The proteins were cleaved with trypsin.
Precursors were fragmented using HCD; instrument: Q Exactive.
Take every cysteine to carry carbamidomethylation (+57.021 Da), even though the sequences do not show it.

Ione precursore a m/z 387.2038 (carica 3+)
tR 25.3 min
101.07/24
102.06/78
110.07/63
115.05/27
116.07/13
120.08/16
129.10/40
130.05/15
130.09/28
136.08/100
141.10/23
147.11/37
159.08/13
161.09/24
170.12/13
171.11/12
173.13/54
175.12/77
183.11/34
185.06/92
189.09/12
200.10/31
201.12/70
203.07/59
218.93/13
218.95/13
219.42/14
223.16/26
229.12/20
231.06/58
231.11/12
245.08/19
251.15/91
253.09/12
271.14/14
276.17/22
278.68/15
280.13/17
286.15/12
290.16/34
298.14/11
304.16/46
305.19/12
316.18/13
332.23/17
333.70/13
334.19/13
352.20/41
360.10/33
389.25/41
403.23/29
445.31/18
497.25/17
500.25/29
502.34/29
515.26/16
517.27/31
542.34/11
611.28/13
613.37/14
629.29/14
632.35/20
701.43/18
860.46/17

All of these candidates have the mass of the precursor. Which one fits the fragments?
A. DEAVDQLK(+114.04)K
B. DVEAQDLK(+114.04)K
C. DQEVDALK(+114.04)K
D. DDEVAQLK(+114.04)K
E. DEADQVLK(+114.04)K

D, sequence DDEVAQLK(+114.04)K. b and y ions with a match: 4 for A, 3 for B, 3 for C, 6 for D and 4 for E.

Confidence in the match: almost certain
Peak assignments: 101.07 immonium Q; 102.06 immonium E; 129.10 y1-H2O; 130.09 y1-NH3; 147.11 y1; 203.07 a2; 231.06 b2; 360.10 b3; 389.25 y2; 502.34 y3; 613.37 y4-NH3; 701.43 y5